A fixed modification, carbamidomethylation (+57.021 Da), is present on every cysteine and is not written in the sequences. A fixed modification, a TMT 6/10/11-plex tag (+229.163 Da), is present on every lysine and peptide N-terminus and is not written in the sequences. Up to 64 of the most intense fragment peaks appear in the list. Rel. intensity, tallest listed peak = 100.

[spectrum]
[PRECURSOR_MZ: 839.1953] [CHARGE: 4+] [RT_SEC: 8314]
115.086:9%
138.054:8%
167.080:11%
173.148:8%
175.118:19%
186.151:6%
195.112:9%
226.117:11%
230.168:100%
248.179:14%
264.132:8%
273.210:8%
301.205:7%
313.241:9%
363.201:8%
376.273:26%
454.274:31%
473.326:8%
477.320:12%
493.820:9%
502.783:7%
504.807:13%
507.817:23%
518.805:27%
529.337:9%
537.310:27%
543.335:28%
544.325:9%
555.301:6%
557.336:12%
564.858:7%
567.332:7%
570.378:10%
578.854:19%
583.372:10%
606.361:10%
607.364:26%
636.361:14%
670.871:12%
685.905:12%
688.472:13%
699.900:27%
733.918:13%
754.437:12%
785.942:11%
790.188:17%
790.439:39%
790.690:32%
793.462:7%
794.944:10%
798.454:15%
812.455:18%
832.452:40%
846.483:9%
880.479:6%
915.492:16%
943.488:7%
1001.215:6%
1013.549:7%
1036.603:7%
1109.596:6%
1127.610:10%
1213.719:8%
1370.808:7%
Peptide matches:
1. TKPTQAAGPSS(ph)PQKPPT(ph)PEETK (highly likely)
2. TKPTQAAGPS(ph)SPQKPPT(ph)PEETK (less likely)
Positional isomers that this scan does not fully resolve.
PTMs: phosphorylation on S11 and phosphorylation on T17
Precursor mass error: +0.9 ppm
Backbone bonds with an ion: 9 of 21
Protein match: DNA repair protein XRCC1 (XRCC1, P18887)
Residues: 437-458
Protein's organism: Homo sapiens
Observed mass: 3352.752 Da
Residues the ladder does not order: T1-K2, P3-Q5, P9-T17, P18-E19
Fragment assignments (best match):
376.273  y(1)
477.320  y(2)
606.361  y(3)
832.452  y(5)
688.472  b(2)
507.817  b(5)(2+)
543.335  b(6)(2+)
578.854  b(7)(2+)
1213.719  b(8)
607.364  b(8)(2+)
915.492  y(6)-H3PO4
1109.596  y(8)-H3PO4
555.301  y(8)-H3PO4(2+)
733.918  b(11)-H3PO4(2+)
226.117  int(AGP)
583.372  int(PQK)
230.168  cleaved tag

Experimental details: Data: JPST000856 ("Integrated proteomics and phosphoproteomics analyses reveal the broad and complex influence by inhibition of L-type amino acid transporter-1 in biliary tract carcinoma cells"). Sample source (organism): Homo sapiens. Recorded for this sample: strain: HuCCT1; material: biliary tract cancer cells; extract: IMAC phosphopeptide enrichment. The digest was prepared with trypsin. What were the spectra measured on? Q Exactive.